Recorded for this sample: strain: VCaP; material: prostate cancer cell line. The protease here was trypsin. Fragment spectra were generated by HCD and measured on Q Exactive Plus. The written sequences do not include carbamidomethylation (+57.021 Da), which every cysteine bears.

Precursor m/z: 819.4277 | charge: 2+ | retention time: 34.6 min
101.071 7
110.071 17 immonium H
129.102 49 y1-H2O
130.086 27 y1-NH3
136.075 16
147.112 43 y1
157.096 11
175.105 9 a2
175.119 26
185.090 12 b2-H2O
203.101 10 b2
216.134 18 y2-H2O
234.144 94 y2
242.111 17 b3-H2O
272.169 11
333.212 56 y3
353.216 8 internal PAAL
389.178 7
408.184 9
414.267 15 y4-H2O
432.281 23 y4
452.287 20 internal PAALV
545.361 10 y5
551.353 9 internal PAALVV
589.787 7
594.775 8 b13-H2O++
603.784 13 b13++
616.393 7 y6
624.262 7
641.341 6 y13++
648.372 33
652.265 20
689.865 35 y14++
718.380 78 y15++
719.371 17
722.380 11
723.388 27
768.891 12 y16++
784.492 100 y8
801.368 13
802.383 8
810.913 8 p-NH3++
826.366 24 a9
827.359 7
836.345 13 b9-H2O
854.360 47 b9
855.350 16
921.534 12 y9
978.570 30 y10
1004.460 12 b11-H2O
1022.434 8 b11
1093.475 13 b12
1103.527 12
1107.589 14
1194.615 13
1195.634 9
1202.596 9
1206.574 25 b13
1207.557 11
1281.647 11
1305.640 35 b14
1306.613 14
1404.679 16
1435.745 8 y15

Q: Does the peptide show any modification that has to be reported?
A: No, there is none to report.

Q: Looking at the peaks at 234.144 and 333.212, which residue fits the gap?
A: The interval measures 99.068 and matches valine (V), residue mass 99.068.

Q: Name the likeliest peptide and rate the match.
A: TTGPSSEGHPAALVVSK
ID confidence: 0.99

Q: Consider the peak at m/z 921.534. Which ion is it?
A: You are looking at y9 at m/z 921.534, which corresponds to the last 9 residues (HPAALVVSK), charge 1+.

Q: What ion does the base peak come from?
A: The ion y8 gives the peak at m/z 784.492; it corresponds to the last 8 residues (PAALVVSK), charge 1+.

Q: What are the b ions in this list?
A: b2, b9, b11, b12, b13 and b14.

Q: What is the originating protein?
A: Protein FAM234B (FAM234B, A2RU67), residues 563 to 579.